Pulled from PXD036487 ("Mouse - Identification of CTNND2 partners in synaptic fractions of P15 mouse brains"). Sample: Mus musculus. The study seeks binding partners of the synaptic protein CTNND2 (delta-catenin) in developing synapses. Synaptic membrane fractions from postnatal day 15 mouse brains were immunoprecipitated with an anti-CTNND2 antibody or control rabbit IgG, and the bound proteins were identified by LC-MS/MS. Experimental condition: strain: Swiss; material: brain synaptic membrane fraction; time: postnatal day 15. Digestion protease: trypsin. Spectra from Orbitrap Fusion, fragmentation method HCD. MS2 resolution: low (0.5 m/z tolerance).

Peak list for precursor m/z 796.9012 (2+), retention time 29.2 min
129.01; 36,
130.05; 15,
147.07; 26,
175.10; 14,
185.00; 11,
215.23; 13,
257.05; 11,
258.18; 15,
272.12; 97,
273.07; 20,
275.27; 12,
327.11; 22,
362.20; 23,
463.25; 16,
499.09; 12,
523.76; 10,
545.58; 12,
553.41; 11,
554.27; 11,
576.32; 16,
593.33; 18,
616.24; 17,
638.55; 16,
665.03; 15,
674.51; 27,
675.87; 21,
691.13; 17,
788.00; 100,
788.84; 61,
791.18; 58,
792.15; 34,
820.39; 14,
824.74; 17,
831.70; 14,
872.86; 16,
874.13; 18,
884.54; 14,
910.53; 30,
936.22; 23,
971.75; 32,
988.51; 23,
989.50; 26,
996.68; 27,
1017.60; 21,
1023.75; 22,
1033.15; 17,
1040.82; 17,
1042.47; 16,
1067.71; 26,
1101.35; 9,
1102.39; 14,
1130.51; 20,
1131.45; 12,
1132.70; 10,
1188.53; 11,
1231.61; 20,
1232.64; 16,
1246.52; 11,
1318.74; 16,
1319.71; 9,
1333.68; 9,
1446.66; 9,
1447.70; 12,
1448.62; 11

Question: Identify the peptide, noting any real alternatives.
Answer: EITEREMQLTSQK (confidence 0.99)

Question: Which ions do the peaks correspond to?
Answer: 788.00: precursor-H2O++, 129.01: y1-H2O, 989.50: a8, 147.07: y1, 362.20: y3, 1017.60: b8, 675.87: y11++, 1231.61: b10, 1130.51: b9, 463.25: y4, 576.32: y5, 1318.74: b11, 258.18: y2-NH3, 215.23: a2, 275.27: y2, 1131.45: b9 13C, 1319.71: b11 13C, 1446.66: b12, 1333.68: y11-NH3

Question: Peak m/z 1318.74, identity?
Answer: Ion: b11. m/z: 1318.74. Corresponds to the first 11 residues (EITEREMQLTS), charge 1+.